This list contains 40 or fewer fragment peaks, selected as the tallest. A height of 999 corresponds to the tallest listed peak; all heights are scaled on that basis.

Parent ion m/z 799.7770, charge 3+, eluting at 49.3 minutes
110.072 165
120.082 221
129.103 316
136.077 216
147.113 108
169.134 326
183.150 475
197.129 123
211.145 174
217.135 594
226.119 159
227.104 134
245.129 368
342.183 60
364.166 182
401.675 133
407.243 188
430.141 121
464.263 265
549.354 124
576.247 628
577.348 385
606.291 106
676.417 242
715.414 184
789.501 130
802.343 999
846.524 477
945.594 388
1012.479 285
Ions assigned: [(802.343, "y7"), (576.247, "y5"), (217.135, "int. PF-CO"), (846.524, "b9"), (183.150, "int. PI-CO"), (945.594, "b10"), (577.348, "b6"), (245.129, "int. PF"), (169.134, "int. VP-CO"), (129.103, "y1-H2O"), (1012.479, "y9"), (464.263, "b5"), (676.417, "b7"), (120.082, "F immonium"), (407.243, "b4"), (364.166, "y3"), (211.145, "int. PI"), (110.072, "H immonium"), (227.104, "int. PE"), (401.675, "y7++"), (789.501, "b8"), (549.354, "a6"), (197.129, "int. VP"), (430.141, "int. PDGC[+57.0215]"), (147.113, "y1"), (342.183, "int. PFP")]
Candidate: AVVHGIVLGVPVPFPIPEPDGC[+57.0215]K
How sure: confident
Elemental formula: C112H177N27O29S
Error: +6.9 ppm
Bond coverage: 12 of 22
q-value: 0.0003

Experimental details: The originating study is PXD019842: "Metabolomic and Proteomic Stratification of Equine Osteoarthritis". The sample was taken from Equus caballus. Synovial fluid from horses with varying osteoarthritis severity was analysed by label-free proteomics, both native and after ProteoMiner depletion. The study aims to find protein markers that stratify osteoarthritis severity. Conditions of this sample: material: synovial fluid; extract: native (no depletion). The protein sample was treated with trypsin for digestion. Instrument of acquisition: Q Exactive.